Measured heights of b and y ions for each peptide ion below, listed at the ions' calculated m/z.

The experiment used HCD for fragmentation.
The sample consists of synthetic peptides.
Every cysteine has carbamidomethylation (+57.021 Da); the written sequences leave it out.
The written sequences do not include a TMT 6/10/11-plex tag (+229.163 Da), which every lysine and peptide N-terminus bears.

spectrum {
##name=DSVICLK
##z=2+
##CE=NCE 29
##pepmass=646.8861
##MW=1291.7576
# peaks
[345.197,89] b1
[376.276,74] y1
[432.229,30] b2
[489.360,14] y2
[531.298,77] b3
[644.382,72] b4
[649.390,100] y3
[762.474,98] y4
[804.412,27] b5
[861.543,15] y5
[917.496,32] b6
[948.575,81] y6
}

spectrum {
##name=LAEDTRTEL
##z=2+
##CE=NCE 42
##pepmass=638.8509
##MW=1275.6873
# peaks
[132.102,4] y1
[261.145,1] y2
[343.254,32] b1
[362.192,3] y3
[414.291,20] b2
[458.258,11] b6 2+
[508.782,1] b7 2+
[518.293,7] y4
[543.334,25] b3
[573.304,5] b8 2+
[619.341,100] y5
[658.361,88] b4
[734.368,6] y6
[759.409,8] b5
[863.411,2] y7
[934.448,12] y8
}

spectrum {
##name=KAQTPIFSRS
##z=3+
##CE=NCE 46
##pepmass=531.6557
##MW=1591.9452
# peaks
[106.050,11] y1
[262.151,15] y2
[294.218,39] b1 2+
[329.736,39] b2 2+
[349.183,13] y3
[393.766,100] b3 2+
[444.289,92] b4 2+
[496.251,25] y4
[549.358,16] b6 2+
[587.428,16] b1
[609.336,9] y5
[622.892,4] b7 2+
[706.388,30] y6
[786.524,8] b3
[807.436,5] y7
[887.571,5] b4
[935.495,4] y8
[1006.532,8] y9
}

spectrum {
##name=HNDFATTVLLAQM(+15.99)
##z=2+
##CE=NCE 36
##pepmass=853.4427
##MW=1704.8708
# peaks
[166.053,100] y1
[294.112,48] y2
[365.149,38] y3
[367.229,34] b1
[458.230,34] b6 2+
[478.233,17] y4
[481.272,14] b2
[508.754,48] b7 2+
[558.288,17] b8 2+
[596.299,97] b3
[614.830,10] b9 2+
[743.367,48] b4
[814.405,69] b5
[915.452,34] b6
[1016.500,45] b7
[1115.568,59] b8
[1228.652,52] b9
[1341.736,14] b10
}

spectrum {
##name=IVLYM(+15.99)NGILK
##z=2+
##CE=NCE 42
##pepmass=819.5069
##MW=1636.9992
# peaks
[343.254,100] b1
[376.276,52] y1
[442.323,89] b2
[489.360,36] y2
[555.407,55] b3
[602.444,5] y3
[659.465,13] y4
[718.470,19] b4
[773.508,10] y5
[865.505,1] b5
}

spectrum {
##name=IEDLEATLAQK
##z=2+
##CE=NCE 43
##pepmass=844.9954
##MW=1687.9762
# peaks
[343.254,34] b1
[376.276,40] y1
[472.297,27] b2
[504.334,29] y2
[575.371,34] y3
[587.324,100] b3
[688.456,16] y4
[700.408,21] b4
[789.503,11] y5
[829.450,45] b5
[860.540,11] y6
[900.488,25] b6
[989.583,5] y7
[1001.535,19] b7
[1102.667,4] y8
[1114.619,5] b8
[1185.656,7] b9
[1217.694,3] y9
[1313.715,1] b10
[1346.736,3] y10
}

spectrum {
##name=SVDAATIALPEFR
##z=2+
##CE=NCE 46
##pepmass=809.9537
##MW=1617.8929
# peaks
[175.119,96] y1
[317.202,61] b1
[322.187,59] y2
[416.271,16] b2
[531.298,100] b3
[548.283,36] y4
[602.335,47] b4
[661.367,6] y5
[673.372,58] b5
[732.404,12] y6
[774.419,50] b6
[845.488,4] y7
[887.504,10] b7
[958.541,10] b8
[1017.573,4] y9
[1088.610,11] y10
}

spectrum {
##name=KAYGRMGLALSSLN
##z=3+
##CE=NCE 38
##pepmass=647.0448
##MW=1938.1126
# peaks
[133.061,96] y1
[246.145,22] y2
[294.218,13] b1 2+
[329.736,4] b2 2+
[411.268,2] b3 2+
[517.829,4] b5 2+
[587.428,13] b1
[611.860,18] b7 2+
[668.402,100] b8 2+
[703.921,60] b9 2+
[760.463,38] b10 2+
[803.979,56] b11 2+
[847.495,51] b12 2+
}

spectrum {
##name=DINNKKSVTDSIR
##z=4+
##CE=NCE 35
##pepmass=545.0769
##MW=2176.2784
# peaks
[175.119,44] y1
[345.197,22] b1
[375.235,56] y3
[601.691,100] b10 3+
[611.703,22] y12 3+
[630.701,44] b11 3+
[668.396,33] b12 3+
}

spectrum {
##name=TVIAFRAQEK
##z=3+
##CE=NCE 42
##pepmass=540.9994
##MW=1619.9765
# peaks
[331.218,55] b1
[376.276,72] y1
[430.286,87] b2
[430.761,5] y5 2+
[459.292,26] b6 2+
[494.811,3] b7 2+
[504.295,10] y6 2+
[505.318,58] y2
[539.814,19] y7 2+
[543.370,92] b3
[558.840,6] b8 2+
[596.356,24] y8 2+
[614.407,100] b4
[623.361,12] b9 2+
[633.377,44] y3
[645.890,29] y9 2+
[704.414,58] y4
[761.476,21] b5
[1078.621,4] y7
[1191.705,4] y8
}

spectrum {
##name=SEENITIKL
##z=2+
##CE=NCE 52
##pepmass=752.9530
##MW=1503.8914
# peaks
[317.202,73] b1
[446.245,78] b2
[489.360,24] y2
[575.287,89] b3
[602.444,6] y3
[689.330,100] b4
[703.492,5] y4
[802.414,13] b5
[903.462,5] b6
}